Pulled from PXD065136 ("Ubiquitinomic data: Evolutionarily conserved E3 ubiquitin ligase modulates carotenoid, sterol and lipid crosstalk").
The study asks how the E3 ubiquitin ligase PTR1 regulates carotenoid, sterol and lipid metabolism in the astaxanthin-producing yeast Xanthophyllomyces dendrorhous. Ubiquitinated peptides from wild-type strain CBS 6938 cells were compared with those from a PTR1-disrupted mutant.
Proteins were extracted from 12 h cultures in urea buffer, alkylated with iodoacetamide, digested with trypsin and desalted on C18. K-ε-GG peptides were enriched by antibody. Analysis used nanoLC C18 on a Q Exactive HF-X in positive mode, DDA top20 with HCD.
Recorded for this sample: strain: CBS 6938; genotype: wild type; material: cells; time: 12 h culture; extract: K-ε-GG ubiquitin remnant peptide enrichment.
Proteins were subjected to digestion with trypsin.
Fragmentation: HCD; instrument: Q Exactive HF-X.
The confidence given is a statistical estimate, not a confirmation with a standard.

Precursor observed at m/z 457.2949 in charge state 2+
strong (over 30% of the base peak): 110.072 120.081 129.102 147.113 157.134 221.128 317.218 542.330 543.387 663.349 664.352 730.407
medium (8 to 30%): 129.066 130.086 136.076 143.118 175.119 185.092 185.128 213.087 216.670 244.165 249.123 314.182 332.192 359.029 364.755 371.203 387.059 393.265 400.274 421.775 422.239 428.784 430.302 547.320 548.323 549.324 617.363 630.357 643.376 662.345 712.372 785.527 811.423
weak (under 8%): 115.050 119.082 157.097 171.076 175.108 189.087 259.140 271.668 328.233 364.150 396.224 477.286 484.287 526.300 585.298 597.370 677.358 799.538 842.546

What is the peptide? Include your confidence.
- AGK(gg)ILGIK - confident

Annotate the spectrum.
m/z 147.11: y1
m/z 317.22: y3
m/z 430.30: y4
m/z 543.39: y5
m/z 785.53: y6
m/z 393.27: y6^2
m/z 842.55: y7
m/z 421.78: y7^2
m/z 129.07: b2
m/z 371.20: b3
m/z 484.29: b4
m/z 597.37: b5
m/z 129.10: y1-H2O
m/z 130.09: y1-NH3

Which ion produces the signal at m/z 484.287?
The peak at m/z 484.287 is assigned to b4, which represents the first 4 residues (AGKI), charge 1+.

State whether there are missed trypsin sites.
No missed cleavages.